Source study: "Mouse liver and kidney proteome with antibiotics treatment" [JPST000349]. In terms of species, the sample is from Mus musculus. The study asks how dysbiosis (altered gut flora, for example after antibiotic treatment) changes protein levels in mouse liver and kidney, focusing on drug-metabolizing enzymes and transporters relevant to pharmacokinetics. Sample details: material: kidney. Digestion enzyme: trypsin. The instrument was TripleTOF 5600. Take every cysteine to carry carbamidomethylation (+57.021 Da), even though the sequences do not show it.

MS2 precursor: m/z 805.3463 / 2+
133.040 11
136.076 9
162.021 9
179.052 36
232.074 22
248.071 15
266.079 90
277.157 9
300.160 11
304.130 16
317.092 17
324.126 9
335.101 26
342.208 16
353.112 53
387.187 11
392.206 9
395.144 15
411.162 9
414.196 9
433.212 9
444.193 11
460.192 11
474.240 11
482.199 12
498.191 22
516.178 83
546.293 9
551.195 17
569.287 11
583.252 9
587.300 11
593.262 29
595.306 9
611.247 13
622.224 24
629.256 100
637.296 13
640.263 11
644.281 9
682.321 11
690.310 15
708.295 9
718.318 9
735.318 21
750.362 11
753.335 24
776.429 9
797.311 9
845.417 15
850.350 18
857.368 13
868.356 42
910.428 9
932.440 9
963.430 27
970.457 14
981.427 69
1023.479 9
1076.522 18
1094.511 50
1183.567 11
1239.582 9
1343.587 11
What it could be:
1. ACYSSALDILYSSC [high]
PTMs: only the fixed ones
Molecular formula: C68H104N16O25S2
Calculated mass: 1608.6800 Da
Share of listed intensity explained: 65%
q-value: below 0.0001
Source protein: Amino acid transporter heavy chain SLC3A1 (Slc3a1, Q91WV7)
Protein positions: 672-685
Protein's organism: Mus musculus
Measured neutral mass: 1608.678 Da
Order not fixed by the main ion series: A1-C2, S4-A6
Interpreted peaks:
133.040 11 n/a
136.076 9 imm(Y)
162.021 9 n/a
179.052 36 y1
232.074 22 b2
248.071 15 y2-H2O
266.079 90 y2
277.157 9 n/a
300.160 11 n/a
304.130 16 n/a
317.092 17 n/a
324.126 9 n/a
335.101 26 y3-H2O
342.208 16 n/a
353.112 53 y3
387.187 11 int. SALD
392.206 9 n/a
395.144 15 b3
411.162 9 n/a
414.196 9 n/a
433.212 9 n/a
444.193 11 n/a
460.192 11 n/a
474.240 11 n/a
482.199 12 n/a
498.191 22 n/a
516.178 83 y4
546.293 9 n/a
551.195 17 b5-H2O
569.287 11 n/a
583.252 9 n/a
587.300 11 n/a
593.262 29 n/a
595.306 9 n/a
611.247 13 y5-H2O
622.224 24 b6-H2O
629.256 100 y5
637.296 13 n/a
640.263 11 n/a
644.281 9 n/a
682.321 11 n/a
690.310 15 n/a
708.295 9 n/a
718.318 9 n/a
735.318 21 b7-H2O
750.362 11 n/a
753.335 24 b7
776.429 9 n/a
797.311 9 n/a
845.417 15 n/a
850.350 18 b8-H2O
857.368 13 y7
868.356 42 b8
910.428 9 n/a
932.440 9 n/a
963.430 27 b9-H2O
970.457 14 y8
981.427 69 b9
1023.479 9 y9-H2O
1076.522 18 b10-H2O
1094.511 50 b10
1183.567 11 n/a
1239.582 9 b11-H2O
1343.587 11 n/a